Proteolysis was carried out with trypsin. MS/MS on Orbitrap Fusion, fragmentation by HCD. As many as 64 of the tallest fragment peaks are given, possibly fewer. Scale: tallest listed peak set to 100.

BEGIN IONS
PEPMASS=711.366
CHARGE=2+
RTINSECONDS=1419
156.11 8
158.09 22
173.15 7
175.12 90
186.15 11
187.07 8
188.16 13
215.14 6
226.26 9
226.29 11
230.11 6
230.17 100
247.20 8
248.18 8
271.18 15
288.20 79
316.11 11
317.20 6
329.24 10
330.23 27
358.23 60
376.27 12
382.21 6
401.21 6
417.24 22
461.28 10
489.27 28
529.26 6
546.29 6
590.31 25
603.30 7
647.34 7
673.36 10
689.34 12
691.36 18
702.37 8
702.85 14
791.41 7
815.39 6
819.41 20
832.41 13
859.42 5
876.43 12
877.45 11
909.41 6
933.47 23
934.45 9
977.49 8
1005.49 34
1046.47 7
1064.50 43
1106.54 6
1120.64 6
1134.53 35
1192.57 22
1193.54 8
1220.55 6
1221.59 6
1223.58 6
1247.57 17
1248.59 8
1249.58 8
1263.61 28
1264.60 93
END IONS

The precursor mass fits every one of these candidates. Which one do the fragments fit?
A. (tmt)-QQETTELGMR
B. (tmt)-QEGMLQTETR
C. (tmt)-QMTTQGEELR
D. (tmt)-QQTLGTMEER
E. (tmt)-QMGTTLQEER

C
Matched b and y ions stand at 3 for A, 3 for B, 16 for C, 3 for D and 8 for E.

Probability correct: 0.99
What each peak is:
mz,ion
175.12,y1+
288.20,y2+
417.24,y3+
546.29,y4+
603.30,y5+
832.41,y7+
933.47,y8+
1064.50,y9+
358.23,b1+
489.27,b2+
590.31,b3+
691.36,b4+
819.41,b5+
876.43,b6+
1005.49,b7+
1134.53,b8+
158.09,y1-NH3+
271.18,y2-NH3+
529.26,y4-NH3+
815.39,y7-NH3+
673.36,b4-H2O+
859.42,b6-NH3+
330.23,a1+
461.28,a2+
977.49,a7+
1106.54,a8+
702.37,precursor-H2O++
702.85,precursor-NH3++
187.07,internal-GE
230.11,internal-TQ
230.17,whole tag